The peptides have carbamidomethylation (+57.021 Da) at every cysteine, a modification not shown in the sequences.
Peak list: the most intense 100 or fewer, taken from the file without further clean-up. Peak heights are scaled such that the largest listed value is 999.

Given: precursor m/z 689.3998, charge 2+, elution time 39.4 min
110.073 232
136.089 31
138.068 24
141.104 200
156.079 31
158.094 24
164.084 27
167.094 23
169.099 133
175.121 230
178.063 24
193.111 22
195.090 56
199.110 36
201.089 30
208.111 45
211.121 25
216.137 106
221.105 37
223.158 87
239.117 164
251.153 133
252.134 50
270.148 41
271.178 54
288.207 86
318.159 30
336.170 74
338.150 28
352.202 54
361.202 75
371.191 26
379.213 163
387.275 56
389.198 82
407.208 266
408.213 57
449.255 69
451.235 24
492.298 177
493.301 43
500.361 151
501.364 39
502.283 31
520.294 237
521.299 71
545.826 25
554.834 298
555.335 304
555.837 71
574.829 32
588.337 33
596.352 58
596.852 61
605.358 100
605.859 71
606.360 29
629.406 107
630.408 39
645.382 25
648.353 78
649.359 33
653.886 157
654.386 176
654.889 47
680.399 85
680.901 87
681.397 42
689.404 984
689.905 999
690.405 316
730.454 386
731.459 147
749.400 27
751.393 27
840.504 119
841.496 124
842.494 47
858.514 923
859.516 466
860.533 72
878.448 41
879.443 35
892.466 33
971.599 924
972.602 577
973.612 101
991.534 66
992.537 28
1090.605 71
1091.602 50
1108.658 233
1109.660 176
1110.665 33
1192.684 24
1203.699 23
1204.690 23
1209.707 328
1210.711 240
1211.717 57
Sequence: APTHLQTELVLR, 0.99
PTMs: none
Chemical formula: C61H104N18O18
Calculated monoisotopic mass: 1376.7776 Da
Intensity explained: 92%
Neutral mass: 1376.785 Da
Order taken from the database: none
Fragment assignments:
precursor^2+i: 689.905
precursor^2: 689.404
y8: 971.599
y7: 858.514
y8+i: 972.602
y7+i: 859.516
y6: 730.454
y10: 1209.707
precursor^2+2i: 690.405
y9^2+i: 555.335
y9^2: 554.834
b4: 407.208
y10+i: 1210.711
b5: 520.294
y9: 1108.658
Imm-H: 110.073
y1: 175.121
a2: 141.104
a5: 492.298
y11^2+i: 654.386
y9+i: 1109.660
internal TH: 239.117
a4: 379.213
y11^2: 653.886
y4: 500.361
y6+i: 731.459
internal HL: 251.153
b2: 169.099
y7-H2O: 840.504
y5: 629.406
y8+2i: 973.612
y10^2: 605.358
precursor-H2O^2+i: 680.901
internal HL-CO: 223.158
y2: 288.207
precursor-H2O^2: 680.399
b4-H2O: 389.198
b6: 648.353
internal PTH: 336.170
y9^2+2i: 555.837
b10: 1090.605
b5+i: 521.299
y10^2+i: 605.859
internal PTHL: 449.255
b9: 991.534
y10-H2O^2+i: 596.852
y10-H2O^2: 596.352
y10+2i: 1211.717
b4+i: 408.213
y3: 387.275
y2-NH3: 271.178
internal THL: 352.202
b3-H2O: 252.134
b10+i: 1091.602
y11^2+2i: 654.889
a5+i: 493.301
precursor-H2O^2+2i: 681.397
b3: 270.148
b8: 878.448
y4+i: 501.364
y5+i: 630.408
internal TH-H2O: 221.105
internal PT: 199.110
b8+i: 879.443
b6+i: 649.359
y9+2i: 1110.665
b5-H2O: 502.283
internal PTH-H2O: 318.159
y10^2+2i: 606.360
b9+i: 992.537
b7: 749.400
y9-H2O^2: 545.826
internal TH-CO: 211.121
y10-NH3: 1192.684
y1-NH3: 158.094

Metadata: The sample was prepared from Homo sapiens. Ion dissociation was performed by HCD.